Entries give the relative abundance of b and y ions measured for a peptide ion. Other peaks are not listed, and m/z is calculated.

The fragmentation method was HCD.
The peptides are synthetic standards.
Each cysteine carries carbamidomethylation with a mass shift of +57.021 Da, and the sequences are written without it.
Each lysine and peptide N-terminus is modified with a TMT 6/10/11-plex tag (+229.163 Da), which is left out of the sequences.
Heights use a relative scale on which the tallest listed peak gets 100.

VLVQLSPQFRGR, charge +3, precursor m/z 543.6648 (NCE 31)
pic 960.537 intensité 8 <y8>
pic 869.566 intensité 35 <b6>
pic 847.453 intensité 17 <y7>
pic 782.534 intensité 28 <b5>
pic 760.421 intensité 52 <y6>
pic 727.938 intensité 21 <b11(2+)>
pic 699.427 intensité 12 <b10(2+)>
pic 669.450 intensité 100 <b4>
pic 663.369 intensité 3 <y5>
pic 650.878 intensité 57 <y11(2+)>
pic 594.336 intensité 16 <y10(2+)>
pic 544.802 intensité 9 <y9(2+)>
pic 541.391 intensité 71 <b3>
pic 535.310 intensité 7 <y4>
pic 480.772 intensité 10 <y8(2+)>
pic 442.323 intensité 44 <b2>
pic 424.230 intensité 22 <y7(2+)>
pic 380.714 intensité 55 <y6(2+)>
pic 329.239 intensité 28 <b1>
pic 268.159 intensité 4 <y4(2+)>
pic 232.140 intensité 11 <y2>
pic 175.119 intensité 13 <y1>

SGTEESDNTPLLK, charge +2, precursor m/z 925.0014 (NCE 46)
pic 1150.506 intensité 6 <b9>
pic 1049.458 intensité 23 <b8>
pic 935.416 intensité 50 <b7>
pic 820.389 intensité 12 <b6>
pic 800.544 intensité 4 <y5>
pic 733.357 intensité 38 <b5>
pic 699.497 intensité 41 <y4>
pic 604.314 intensité 54 <b4>
pic 602.444 intensité 8 <y3>
pic 489.360 intensité 49 <y2>
pic 475.271 intensité 40 <b3>
pic 376.276 intensité 100 <y1>
pic 374.224 intensité 32 <b2>
pic 317.202 intensité 41 <b1>

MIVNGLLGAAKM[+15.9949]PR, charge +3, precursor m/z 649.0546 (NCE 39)
pic 1372.793 intensité 7 <y11>
pic 1169.691 intensité 7 <b10>
pic 1098.654 intensité 6 <b9>
pic 1027.617 intensité 7 <b8>
pic 975.561 intensité 8 <y7>
pic 970.596 intensité 11 <b7>
pic 886.022 intensité 7 <b13(2+)>
pic 857.512 intensité 63 <b6>
pic 847.502 intensité 6 <y5>
pic 837.496 intensité 9 <b12(2+)>
pic 792.977 intensité 12 <y13(2+)>
pic 763.978 intensité 28 <b11(2+)>
pic 744.428 intensité 100 <b5>
pic 736.434 intensité 12 <y12(2+)>
pic 687.406 intensité 33 <b4>
pic 686.900 intensité 13 <y11(2+)>
pic 629.879 intensité 9 <y10(2+)>
pic 601.368 intensité 3 <y9(2+)>
pic 573.363 intensité 53 <b3>
pic 544.826 intensité 8 <y8(2+)>
pic 488.284 intensité 10 <y7(2+)>
pic 474.295 intensité 81 <b2>
pic 459.773 intensité 3 <y6(2+)>
pic 419.207 intensité 3 <y3>
pic 361.211 intensité 94 <b1>
pic 272.172 intensité 38 <y2>
pic 175.119 intensité 39 <y1>

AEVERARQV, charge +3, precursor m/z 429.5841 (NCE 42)
pic 658.361 intensité 9 <b4>
pic 529.318 intensité 23 <b3>
pic 521.304 intensité 9 <b7(2+)>
pic 493.773 intensité 5 <y8(2+)>
pic 473.283 intensité 13 <y4>
pic 443.253 intensité 6 <b6(2+)>
pic 430.250 intensité 100 <b2>
pic 429.251 intensité 15 <y7(2+)>
pic 407.735 intensité 14 <b5(2+)>
pic 402.246 intensité 29 <y3>
pic 379.717 intensité 10 <y6(2+)>
pic 315.196 intensité 4 <y5(2+)>
pic 301.207 intensité 37 <b1>
pic 201.627 intensité 5 <y3(2+)>
pic 118.086 intensité 6 <y1>

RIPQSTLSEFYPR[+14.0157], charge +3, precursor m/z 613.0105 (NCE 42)
pic 1338.669 intensité 11 <y11>
pic 1241.705 intensité 13 <b9>
pic 1113.557 intensité 18 <y9>
pic 1026.526 intensité 13 <y8>
pic 925.478 intensité 26 <y7>
pic 812.394 intensité 81 <y6>
pic 726.380 intensité 10 <y12(2+)>
pic 725.362 intensité 26 <y5>
pic 724.467 intensité 7 <b4>
pic 694.890 intensité 19 <b10(2+)>
pic 621.356 intensité 100 <b9(2+)>
pic 596.408 intensité 16 <b3>
pic 596.319 intensité 58 <y4>
pic 556.835 intensité 40 <b8(2+)>
pic 513.319 intensité 20 <b7(2+)>
pic 456.777 intensité 45 <b6(2+)>
pic 449.251 intensité 25 <y3>
pic 406.253 intensité 21 <b5(2+)>
pic 386.271 intensité 37 <b1>
pic 362.737 intensité 24 <b4(2+)>
pic 298.708 intensité 17 <b3(2+)>
pic 286.187 intensité 66 <y2>
pic 250.181 intensité 3 <b2(2+)>
pic 193.639 intensité 40 <b1(2+)>
pic 189.135 intensité 100 <y1>

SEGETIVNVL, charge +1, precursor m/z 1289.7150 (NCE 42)
pic 1059.552 intensité 2 <b8>
pic 945.509 intensité 5 <b7>
pic 846.441 intensité 15 <b6>
pic 733.357 intensité 68 <b5>
pic 632.309 intensité 100 <b4>
pic 503.266 intensité 25 <b3>
pic 446.245 intensité 35 <b2>
pic 317.202 intensité 30 <b1>

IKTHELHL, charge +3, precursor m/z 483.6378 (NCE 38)
pic 590.876 intensité 33 <b6(2+)>
pic 534.334 intensité 100 <b5(2+)>
pic 469.813 intensité 33 <b4(2+)>
pic 401.284 intensité 7 <b3(2+)>
pic 382.245 intensité 2 <y3>
pic 350.760 intensité 2 <b2(2+)>
pic 343.254 intensité 2 <b1>
pic 269.161 intensité 25 <y2>
pic 132.102 intensité 1 <y1>

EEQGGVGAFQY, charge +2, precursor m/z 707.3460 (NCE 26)
pic 1232.611 intensité 3 <b10>
pic 1104.552 intensité 43 <b9>
pic 957.484 intensité 100 <b8>
pic 886.447 intensité 32 <b7>
pic 829.425 intensité 32 <b6>
pic 730.357 intensité 21 <b5>
pic 684.335 intensité 2 <y6>
pic 673.335 intensité 5 <b4>
pic 616.314 intensité 12 <b3>
pic 488.255 intensité 3 <b2>
pic 457.208 intensité 5 <y3>
pic 359.213 intensité 6 <b1>
pic 310.140 intensité 11 <y2>
pic 182.081 intensité 5 <y1>

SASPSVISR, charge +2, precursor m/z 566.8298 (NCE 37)
pic 958.541 intensité 24 <b8>
pic 871.509 intensité 28 <b7>
pic 816.457 intensité 31 <y8>
pic 758.425 intensité 100 <b6>
pic 745.420 intensité 22 <y7>
pic 659.356 intensité 84 <b5>
pic 658.388 intensité 35 <y6>
pic 572.324 intensité 2 <b4>
pic 561.336 intensité 4 <y5>
pic 475.271 intensité 53 <b3>
pic 474.303 intensité 5 <y4>
pic 388.239 intensité 25 <b2>
pic 375.235 intensité 6 <y3>
pic 329.698 intensité 2 <y6(2+)>
pic 317.202 intensité 29 <b1>
pic 262.151 intensité 13 <y2>
pic 175.119 intensité 74 <y1>

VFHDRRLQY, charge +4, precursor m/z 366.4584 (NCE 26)
pic 728.393 intensité 9 <b4>
pic 577.343 intensité 5 <b7(2+)>
pic 567.794 intensité 21 <y8(2+)>
pic 520.801 intensité 2 <b6(2+)>
pic 494.260 intensité 100 <y7(2+)>
pic 476.307 intensité 42 <b2>
pic 427.917 intensité 60 <b8(3+)>
pic 425.730 intensité 45 <y6(2+)>
pic 385.231 intensité 12 <b7(3+)>
pic 378.865 intensité 3 <y8(3+)>
pic 368.217 intensité 19 <y5(2+)>
pic 364.700 intensité 4 <b4(2+)>
pic 347.537 intensité 16 <b6(3+)>
pic 329.842 intensité 14 <y7(3+)>
pic 329.239 intensité 93 <b1>
pic 307.187 intensité 4 <b3(2+)>
pic 182.081 intensité 11 <y1>

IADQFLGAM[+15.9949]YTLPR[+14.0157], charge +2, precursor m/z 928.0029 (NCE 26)
pic 1569.818 intensité 8 <b12>
pic 1512.752 intensité 15 <y13>
pic 1326.688 intensité 28 <y11>
pic 1198.629 intensité 6 <y10>
pic 1051.560 intensité 9 <y9>
pic 1045.588 intensité 15 <b8>
pic 974.551 intensité 7 <b7>
pic 938.476 intensité 20 <y8>
pic 917.529 intensité 30 <b6>
pic 810.418 intensité 6 <y6>
pic 804.445 intensité 28 <b5>
pic 663.382 intensité 7 <y5>
pic 657.377 intensité 22 <b4>
pic 529.318 intensité 100 <b3>
pic 414.291 intensité 15 <b2>
pic 399.271 intensité 9 <y3>
pic 343.254 intensité 44 <b1>
pic 286.187 intensité 18 <y2>